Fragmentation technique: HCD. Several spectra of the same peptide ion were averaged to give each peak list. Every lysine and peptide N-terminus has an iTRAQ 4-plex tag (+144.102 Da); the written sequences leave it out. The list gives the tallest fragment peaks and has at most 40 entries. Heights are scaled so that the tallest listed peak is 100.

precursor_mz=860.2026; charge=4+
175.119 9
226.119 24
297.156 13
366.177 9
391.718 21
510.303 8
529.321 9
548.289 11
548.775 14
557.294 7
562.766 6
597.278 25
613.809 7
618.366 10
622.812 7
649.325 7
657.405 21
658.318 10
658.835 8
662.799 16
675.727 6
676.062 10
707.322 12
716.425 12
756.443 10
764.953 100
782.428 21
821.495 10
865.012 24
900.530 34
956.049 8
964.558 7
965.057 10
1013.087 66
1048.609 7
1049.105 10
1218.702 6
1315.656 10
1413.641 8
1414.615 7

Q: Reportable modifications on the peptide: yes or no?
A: Yep: phosphorylation on S6.

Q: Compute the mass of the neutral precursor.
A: It comes to 3436.781 Da, via (m/z − 1.00728) × 4.

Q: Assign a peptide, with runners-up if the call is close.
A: VERPSS[Phospho]PFSMAPQASLPPVPPRLDLLQQR
Conf.: 85%
Close rivals: VERPS[Phospho]SPFSMAPQASLPPVPPRLDLLQQR (prob. 15%)
Too few site-determining ions to place the modification firmly.

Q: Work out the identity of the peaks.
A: y1 (175.119), int. PQ (226.119), int. APQ (297.156), b6-H3PO4(2+) (391.718), y13(3+) (510.303), b3 (529.321), b9-H3PO4(2+) (557.294), b8(2+) (562.766), b9-H2O(2+) (597.278), y10(2+) (618.366), b10-H3PO4(2+) (622.812), y5 (657.405), b10-H2O(2+) (662.799), y18(3+) (675.727), y18(3+) iso1 (676.062), b11(2+) (707.322), y12(2+) (716.425), y13-NH3(2+) (756.443), y13(2+) (764.953), b6-H3PO4 (782.428), y14(2+) (821.495), y15(2+) (865.012), y16(2+) (900.530), y17-NH3(2+) (956.049), y17(2+) (964.558), y17(2+) iso1 (965.057), y18(2+) (1013.087), y19(2+) (1048.609), y19(2+) iso1 (1049.105), y10-NH3 (1218.702), b11-H3PO4 (1315.656), b11 (1413.641)